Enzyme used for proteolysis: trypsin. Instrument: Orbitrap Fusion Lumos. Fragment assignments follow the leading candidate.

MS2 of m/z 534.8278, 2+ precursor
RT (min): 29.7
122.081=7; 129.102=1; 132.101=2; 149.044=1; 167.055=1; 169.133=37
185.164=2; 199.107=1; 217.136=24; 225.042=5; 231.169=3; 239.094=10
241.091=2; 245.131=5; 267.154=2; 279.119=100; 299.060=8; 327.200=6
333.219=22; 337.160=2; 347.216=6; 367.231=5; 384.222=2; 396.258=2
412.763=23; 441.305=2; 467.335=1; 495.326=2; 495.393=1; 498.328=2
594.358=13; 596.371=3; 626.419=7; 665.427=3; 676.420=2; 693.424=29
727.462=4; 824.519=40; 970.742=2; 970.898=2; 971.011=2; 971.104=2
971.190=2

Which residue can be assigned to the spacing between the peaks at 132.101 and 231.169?
It works out to 99.068, which fits valine (V) (residue mass 99.068).

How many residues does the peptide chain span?
10 residues.

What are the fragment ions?
y1 = 132.101, a2 = 217.136, y2 = 231.169, b2 = 245.131, PTK internal = 327.200, GPLV internal = 367.231, PTKG internal = 384.222, KGPL internal = 396.258, y8(2+) = 412.763, y4 = 441.305, y5 = 498.328, PTKGPL internal = 594.358, y6 = 626.419, y7 = 727.462, y8 = 824.519

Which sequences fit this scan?
LMPTKGPLVI (prob. 99%)